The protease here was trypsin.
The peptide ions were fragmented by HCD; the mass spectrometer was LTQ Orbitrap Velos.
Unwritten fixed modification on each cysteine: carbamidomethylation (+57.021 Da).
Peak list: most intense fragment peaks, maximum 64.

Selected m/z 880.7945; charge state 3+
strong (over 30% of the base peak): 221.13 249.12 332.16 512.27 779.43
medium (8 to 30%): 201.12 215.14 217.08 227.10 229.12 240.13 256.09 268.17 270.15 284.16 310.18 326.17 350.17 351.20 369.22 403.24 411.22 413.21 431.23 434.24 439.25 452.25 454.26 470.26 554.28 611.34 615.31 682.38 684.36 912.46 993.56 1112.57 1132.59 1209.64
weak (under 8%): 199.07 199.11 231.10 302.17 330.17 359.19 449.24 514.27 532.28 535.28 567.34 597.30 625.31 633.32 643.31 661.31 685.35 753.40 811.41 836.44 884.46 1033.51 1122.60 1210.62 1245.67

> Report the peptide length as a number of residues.
The peptide has 24 residues.

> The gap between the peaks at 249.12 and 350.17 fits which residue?
Observed difference: 101.05. Matching residue: threonine (T). Residue mass: 101.05.

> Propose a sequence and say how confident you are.
TFTVTEKPEVIDASELTPAVTTYK 99%

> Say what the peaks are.
221.13 a2; 779.43 y7; 249.12 b2; 512.27 y4; 332.16 b3-H2O; 326.17 int. PEV; 431.23 b4-H2O; 350.17 b3; 993.56 y9; 268.17 int. PAV; 411.22 y3; 611.34 y5; 310.18 y2; 1132.59 b10; 369.22 int. TPAV; 201.12 int. TV; 554.28 int. PEVID; 227.10 int. PE; 682.38 y6; 454.26 int. KPEV; 470.26 int. PAVTT; 1209.64 y11; 217.08 int. SE; 439.25 int. PEVI; 215.14 int. LT; 284.16 int. TVT-H2O; 229.12 int. EV; 1122.60 y10; 359.19 int. TEK; 661.31 b6-H2O; 199.11 int. TP; 302.17 int. TVT; 532.28 b5-H2O; 199.07 int. SE-H2O; 1033.51 b9; 449.24 b4; 1245.67 b11; 633.32 int. PAVTTY

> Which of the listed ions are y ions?
y2, y3, y4, y5, y6, y7, y9, y10 and y11.